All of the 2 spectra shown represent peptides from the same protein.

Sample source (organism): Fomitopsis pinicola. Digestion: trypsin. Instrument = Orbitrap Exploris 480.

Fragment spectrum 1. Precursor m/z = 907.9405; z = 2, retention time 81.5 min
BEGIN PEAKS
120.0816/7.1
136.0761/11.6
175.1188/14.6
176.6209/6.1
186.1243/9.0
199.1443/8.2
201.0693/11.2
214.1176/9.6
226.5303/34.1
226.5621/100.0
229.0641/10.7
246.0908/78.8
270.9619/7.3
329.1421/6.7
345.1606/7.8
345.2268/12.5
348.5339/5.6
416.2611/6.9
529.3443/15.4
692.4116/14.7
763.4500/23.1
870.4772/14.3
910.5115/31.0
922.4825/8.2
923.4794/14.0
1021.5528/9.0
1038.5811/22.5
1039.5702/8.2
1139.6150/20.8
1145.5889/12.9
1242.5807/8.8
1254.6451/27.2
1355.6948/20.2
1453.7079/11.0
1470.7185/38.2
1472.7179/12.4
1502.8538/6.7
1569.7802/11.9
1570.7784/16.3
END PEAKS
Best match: MNVDTDTQFAYLAGIR (0.99)
Marked peaks: 120.0816 -> immonium F; 136.0761 -> immonium Y; 175.1188 -> y1; 186.1243 -> int NV-CO; 214.1176 -> int NV; 229.0641 -> b2-NH3; 246.0908 -> b2; 345.1606 -> b3; 345.2268 -> y3; 416.2611 -> y4; 529.3443 -> y5; 692.4116 -> y6; 763.4500 -> y7; 910.5115 -> y8; 1021.5528 -> y9-NH3; 1038.5811 -> y9; 1139.6150 -> y10; 1254.6451 -> y11; 1355.6948 -> y12; 1453.7079 -> y13-NH3; 1470.7185 -> y13; 1569.7802 -> y14; 1570.7784 -> y14 isotope

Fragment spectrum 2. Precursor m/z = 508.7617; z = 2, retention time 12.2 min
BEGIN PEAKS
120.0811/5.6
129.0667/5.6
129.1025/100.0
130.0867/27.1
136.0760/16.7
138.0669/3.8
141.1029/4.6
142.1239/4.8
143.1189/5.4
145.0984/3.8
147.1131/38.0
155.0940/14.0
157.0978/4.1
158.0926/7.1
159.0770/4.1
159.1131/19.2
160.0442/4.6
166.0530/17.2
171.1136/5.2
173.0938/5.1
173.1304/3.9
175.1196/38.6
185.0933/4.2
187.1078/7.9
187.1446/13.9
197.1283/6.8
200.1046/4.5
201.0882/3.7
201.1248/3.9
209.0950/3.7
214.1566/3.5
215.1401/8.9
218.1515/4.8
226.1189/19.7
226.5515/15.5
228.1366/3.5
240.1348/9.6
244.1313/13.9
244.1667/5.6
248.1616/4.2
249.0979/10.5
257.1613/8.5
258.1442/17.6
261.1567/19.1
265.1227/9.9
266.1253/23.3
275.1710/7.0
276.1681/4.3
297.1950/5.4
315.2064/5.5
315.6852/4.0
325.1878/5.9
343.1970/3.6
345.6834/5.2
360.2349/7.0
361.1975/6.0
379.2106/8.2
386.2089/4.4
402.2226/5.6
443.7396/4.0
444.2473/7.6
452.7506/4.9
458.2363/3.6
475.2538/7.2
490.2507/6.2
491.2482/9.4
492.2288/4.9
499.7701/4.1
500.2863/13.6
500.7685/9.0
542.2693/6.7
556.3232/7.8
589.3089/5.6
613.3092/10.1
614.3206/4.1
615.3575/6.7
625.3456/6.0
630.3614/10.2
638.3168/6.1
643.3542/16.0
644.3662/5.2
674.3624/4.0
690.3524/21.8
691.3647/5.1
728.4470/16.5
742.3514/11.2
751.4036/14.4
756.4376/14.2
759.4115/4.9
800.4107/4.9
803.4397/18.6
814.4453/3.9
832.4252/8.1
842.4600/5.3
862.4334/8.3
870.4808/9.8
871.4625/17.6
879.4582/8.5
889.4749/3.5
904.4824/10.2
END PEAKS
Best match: HQLYAEQK (0.99)
Marked peaks: 129.1025 -> y1-H2O; 130.0867 -> y1-NH3; 136.0760 -> immonium Y; 147.1131 -> y1; 249.0979 -> b2-NH3; 257.1613 -> y2-H2O; 258.1442 -> y2-NH3; 266.1253 -> b2; 275.1710 -> y2; 361.1975 -> b3-H2O; 379.2106 -> b3; 386.2089 -> y3-H2O; 475.2538 -> y4; 542.2693 -> b4; 613.3092 -> b5; 638.3168 -> y5; 742.3514 -> b6; 751.4036 -> y6; 862.4334 -> y7-NH3; 879.4582 -> y7

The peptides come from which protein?
Fructose-bisphosphate aldolase (FOMPIDRAFT_1050906, S8FLI7, Fomitopsis schrenkii).

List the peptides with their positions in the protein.
HQLYAEQK (243-250), MNVDTDTQFAYLAGIR (283-298).

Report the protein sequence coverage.
Together they cover 24 out of 356 residues (7%).